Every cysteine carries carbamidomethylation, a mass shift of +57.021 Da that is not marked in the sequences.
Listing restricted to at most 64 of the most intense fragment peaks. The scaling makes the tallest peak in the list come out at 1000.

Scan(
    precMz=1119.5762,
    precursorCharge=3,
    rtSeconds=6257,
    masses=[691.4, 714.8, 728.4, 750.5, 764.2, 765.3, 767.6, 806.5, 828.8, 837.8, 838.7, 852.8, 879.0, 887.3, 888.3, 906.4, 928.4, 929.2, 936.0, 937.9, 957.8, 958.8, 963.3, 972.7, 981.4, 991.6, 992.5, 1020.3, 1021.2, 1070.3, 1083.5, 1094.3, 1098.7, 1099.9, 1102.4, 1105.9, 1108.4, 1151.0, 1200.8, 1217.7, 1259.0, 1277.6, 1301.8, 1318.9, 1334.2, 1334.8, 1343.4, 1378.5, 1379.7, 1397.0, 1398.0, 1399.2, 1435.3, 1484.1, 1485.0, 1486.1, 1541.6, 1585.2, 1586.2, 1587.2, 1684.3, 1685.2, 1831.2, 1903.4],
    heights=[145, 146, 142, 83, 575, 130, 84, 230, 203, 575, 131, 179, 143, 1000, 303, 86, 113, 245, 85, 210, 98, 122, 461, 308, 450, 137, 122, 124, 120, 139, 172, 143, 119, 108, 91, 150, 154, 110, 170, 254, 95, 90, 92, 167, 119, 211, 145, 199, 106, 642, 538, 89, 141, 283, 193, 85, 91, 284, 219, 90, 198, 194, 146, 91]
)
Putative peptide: NFTGRN(deam)DANPETHAFVTSPEIVTALAIAGTLK
Est. probability: 0.25
Alternatives: NFTGRNDAN(deam)PETHAFVTSPEIVTALAIAGTLK, probability 0.10
Measured neutral mass: 3355.707 Da
Interpreted peaks (best match): b_6+ 691.4, b_13++ 728.4, b_14++ 764.2, b_7+ 806.5, b_15++ 837.8, b_16++ 887.3, b_17++ 937.9, y_10+ 958.8, b_18++ 981.4, b_9+ 991.6, y_20++ 1020.3, b_20++ 1094.3, b_21++ 1151.0, b_11+ 1217.7, b_12+ 1318.9, b_26++ 1378.5, y_14+ 1397.0, y_14+ M+1 1398.0, y_15+ 1484.1, y_15+ M+1 1485.0, y_16+ 1585.2, y_16+ M+1 1586.2, y_18+ 1831.2

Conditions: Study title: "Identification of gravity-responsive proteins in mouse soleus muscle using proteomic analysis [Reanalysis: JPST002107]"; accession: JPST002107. The sample comes from Mus musculus. Recorded for this sample: strain: C57BL/6J; material: soleus muscle; treatment: hypergravity. The digestion used trypsin. The spectra were recorded on LTQ Orbitrap Elite. Fragment m/z values are accurate only to about 0.5.